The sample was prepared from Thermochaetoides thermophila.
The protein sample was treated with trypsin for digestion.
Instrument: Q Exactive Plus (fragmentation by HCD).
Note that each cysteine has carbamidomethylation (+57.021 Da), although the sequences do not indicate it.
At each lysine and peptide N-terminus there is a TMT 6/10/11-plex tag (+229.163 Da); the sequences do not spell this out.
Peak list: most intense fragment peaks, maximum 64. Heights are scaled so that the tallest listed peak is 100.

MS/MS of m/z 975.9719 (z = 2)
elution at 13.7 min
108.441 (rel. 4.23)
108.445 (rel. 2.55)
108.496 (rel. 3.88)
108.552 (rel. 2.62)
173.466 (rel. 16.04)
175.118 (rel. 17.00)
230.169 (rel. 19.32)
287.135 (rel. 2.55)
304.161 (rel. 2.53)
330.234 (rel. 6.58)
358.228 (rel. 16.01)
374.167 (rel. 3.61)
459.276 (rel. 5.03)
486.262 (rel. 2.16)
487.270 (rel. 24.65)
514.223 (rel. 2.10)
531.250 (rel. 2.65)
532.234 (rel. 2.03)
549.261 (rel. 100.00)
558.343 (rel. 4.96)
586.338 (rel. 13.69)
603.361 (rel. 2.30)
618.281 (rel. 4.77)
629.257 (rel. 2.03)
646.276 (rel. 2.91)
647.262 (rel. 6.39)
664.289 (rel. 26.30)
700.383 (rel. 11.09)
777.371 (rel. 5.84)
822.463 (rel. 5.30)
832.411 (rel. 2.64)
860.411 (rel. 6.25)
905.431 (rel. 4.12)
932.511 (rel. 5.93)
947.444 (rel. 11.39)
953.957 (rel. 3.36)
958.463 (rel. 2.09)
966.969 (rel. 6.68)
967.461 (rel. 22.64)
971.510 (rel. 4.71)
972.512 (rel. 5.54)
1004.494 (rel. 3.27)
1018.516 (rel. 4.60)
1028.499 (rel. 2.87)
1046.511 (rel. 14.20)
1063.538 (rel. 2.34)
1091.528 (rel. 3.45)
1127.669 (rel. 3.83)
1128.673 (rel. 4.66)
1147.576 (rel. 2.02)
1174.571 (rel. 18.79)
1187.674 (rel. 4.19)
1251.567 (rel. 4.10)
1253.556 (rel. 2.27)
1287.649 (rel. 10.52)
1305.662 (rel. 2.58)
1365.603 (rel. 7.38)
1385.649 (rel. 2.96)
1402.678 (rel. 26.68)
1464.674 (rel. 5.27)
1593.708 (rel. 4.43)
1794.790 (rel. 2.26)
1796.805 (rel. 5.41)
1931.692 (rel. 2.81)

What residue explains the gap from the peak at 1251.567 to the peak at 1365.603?
A gap of 114.036 fits asparagine (N), residue mass 114.043.

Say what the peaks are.
175.12 is y1, 230.17 is tag ion, 287.14 is y2-NH3, 304.16 is y2, 330.23 is a1, 358.23 is b1, 374.17 is y3-NH3, 459.28 is a2, 487.27 is b2, 531.25 is y5-H2O, 532.23 is y5-NH3, 549.26 is y5, 558.34 is a3, 586.34 is b3, 646.28 is y6-H2O, 647.26 is y6-NH3, 664.29 is y6, 700.38 is b4, 777.37 is y7, 832.41 is a5, 860.41 is b5, 905.43 is y8, 947.44 is b6, 966.97 is parent-H2O²⁺, 967.46 is parent-NH3²⁺, 1004.49 is y9, 1018.52 is a7, 1028.50 is b7-H2O, 1046.51 is b7, 1091.53 is y10, 1174.57 is b8, 1251.57 is y11, 1287.65 is b9, 1365.60 is y12, 1385.65 is b10-NH3, 1402.68 is b10, 1464.67 is y13, 1593.71 is y14

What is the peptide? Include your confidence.
QEVNCSVQLN(deam)GTSER 99%

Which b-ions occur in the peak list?
b1, b2, b3, b4, b5, b6, b7, b8, b9 and b10.

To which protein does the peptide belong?
Amine oxidase (CTHT_0016800, G0S2D0, Chaetomium thermophilum), residues 678 to 692.

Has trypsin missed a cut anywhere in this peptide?
None.